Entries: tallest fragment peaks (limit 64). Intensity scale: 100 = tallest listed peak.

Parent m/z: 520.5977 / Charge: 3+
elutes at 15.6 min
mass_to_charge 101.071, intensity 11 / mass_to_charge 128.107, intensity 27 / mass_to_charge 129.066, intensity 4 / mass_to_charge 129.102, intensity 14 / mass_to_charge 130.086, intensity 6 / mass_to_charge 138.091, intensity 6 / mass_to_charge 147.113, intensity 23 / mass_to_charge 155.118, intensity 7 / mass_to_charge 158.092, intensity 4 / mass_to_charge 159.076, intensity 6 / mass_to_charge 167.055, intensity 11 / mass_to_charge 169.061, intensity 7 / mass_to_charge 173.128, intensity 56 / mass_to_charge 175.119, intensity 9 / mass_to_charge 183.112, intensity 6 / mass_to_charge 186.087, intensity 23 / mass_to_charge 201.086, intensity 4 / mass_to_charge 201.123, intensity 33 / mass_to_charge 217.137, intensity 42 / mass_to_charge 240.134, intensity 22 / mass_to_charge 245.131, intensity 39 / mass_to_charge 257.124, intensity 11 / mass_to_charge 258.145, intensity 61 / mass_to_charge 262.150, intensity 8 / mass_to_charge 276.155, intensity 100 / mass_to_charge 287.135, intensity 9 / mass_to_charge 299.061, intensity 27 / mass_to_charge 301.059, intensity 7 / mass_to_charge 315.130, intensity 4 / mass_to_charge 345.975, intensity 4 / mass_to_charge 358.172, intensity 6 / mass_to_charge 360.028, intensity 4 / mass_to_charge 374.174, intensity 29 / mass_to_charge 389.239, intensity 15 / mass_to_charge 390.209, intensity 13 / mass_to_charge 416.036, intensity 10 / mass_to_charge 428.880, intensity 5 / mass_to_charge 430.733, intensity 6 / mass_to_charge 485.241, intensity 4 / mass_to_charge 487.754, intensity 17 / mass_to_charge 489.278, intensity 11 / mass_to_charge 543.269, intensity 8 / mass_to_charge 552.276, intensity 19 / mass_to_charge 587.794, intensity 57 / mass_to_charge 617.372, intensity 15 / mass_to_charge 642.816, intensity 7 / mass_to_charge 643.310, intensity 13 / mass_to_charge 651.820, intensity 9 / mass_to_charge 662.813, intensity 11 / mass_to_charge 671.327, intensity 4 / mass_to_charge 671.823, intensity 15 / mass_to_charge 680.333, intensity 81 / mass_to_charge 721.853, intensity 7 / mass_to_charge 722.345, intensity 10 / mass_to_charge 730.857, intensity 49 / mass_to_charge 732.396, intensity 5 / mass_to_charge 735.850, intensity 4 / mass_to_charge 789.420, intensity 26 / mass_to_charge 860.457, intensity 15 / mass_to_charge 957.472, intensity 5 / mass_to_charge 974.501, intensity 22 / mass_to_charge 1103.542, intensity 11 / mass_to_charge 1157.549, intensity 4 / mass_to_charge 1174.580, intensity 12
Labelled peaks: 175.12 [y1]; 262.15 [y2]; 390.21 [y3]; 489.28 [y4]; 617.37 [y5]; 732.40 [y6]; 789.42 [y7]; 860.46 [y8]; 430.73 [y8 2+]; 974.50 [y9]; 487.75 [y9 2+]; 1103.54 [y10]; 552.28 [y10 2+]; 1174.58 [y11]; 587.79 [y11 2+]; 651.82 [y12 2+]; 680.33 [y13 2+]; 730.86 [y14 2+]; 201.12 [b2]; 258.15 [b3]; 158.09 [y1-NH3]; 957.47 [y9-NH3]; 543.27 [y10-H2O 2+]; 1157.55 [y11-NH3]; 642.82 [y12-H2O 2+]; 643.31 [y12-NH3 2+]; 671.33 [y13-H2O 2+]; 671.82 [y13-NH3 2+]; 721.85 [y14-H2O 2+]; 722.35 [y14-NH3 2+]; 183.11 [b2-H2O]; 240.13 [b3-H2O]; 173.13 [a2]; 129.07 [AG internal]; 159.08 [TG internal]; 186.09 [GQ internal]; 201.09 [AE internal]; 257.12 [GQA internal]; 287.14 [TGQ internal]; 315.13 [AEN internal]; 358.17 [TGQA internal]; 101.07 [imm Q]
Best hit: VTGQAENAGDKVQSR [high]
Modifications: none | Theoretical neutral mass: 1558.7699 Da | Error: +0.8 ppm | Intensity explained: 64% | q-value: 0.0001 | Organism: Marchantia polymorpha | Observed mass: 1558.771 Da

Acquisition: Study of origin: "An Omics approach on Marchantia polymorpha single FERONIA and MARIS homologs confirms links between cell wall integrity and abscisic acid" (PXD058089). The analysed material came from Marchantia polymorpha. Experimental condition: run type: fraction series; material: thallus with rhizoids; pooled conditions: Tak-1, Tak-2, Mpfer-1, Mpmri-1; extract: strong cation exchange fractionation; fraction: SCX fraction 5. Protease: trypsin. The fragmentation method was HCD, and the measurements were made on Q Exactive Plus.